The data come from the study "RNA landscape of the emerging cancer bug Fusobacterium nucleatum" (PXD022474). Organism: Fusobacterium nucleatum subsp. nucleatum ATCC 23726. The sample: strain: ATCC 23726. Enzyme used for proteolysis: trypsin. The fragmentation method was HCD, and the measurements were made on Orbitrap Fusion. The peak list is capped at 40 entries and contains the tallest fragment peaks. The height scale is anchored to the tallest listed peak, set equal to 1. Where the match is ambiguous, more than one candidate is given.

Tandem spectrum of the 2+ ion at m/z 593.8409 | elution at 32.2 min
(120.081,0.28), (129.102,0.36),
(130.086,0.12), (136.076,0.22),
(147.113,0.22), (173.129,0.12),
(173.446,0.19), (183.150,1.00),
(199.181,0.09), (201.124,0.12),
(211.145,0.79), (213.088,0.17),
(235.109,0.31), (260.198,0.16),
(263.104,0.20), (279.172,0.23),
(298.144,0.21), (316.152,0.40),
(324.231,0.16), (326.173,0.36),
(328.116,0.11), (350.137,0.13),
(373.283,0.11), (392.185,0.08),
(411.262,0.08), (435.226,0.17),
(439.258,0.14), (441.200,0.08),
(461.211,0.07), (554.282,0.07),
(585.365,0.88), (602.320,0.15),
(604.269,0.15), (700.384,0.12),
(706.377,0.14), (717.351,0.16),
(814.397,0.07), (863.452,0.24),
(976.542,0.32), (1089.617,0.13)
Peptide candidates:
#1 PLLYDPDIIK | 0.99
Modifications: none
Formula: C57H91N11O16
Error: +2.3 ppm
Share of listed intensity explained: 66%
Species: Fusobacterium nucleatum
Measured neutral mass: 1185.667 Da
Cleavage: one end was not made by the enzyme
Residues whose order the peaks leave open: P6-D7
Fragment ions: y1-H2O = 129.102, y1-NH3 = 130.086, imm Y = 136.076, y1 = 147.113, a2 = 183.150, b2 = 211.145, int DP = 213.088, y2 = 260.198, b3 = 324.231, int PDI = 326.173, int DPD = 328.116, y3 = 373.283, int LYD = 392.185, int PDII = 439.258, int DPDI = 441.200, y5 = 585.365, b5 = 602.320, y6 = 700.384, b7 = 814.397, y7 = 863.452, y8 = 976.542, y9 = 1089.617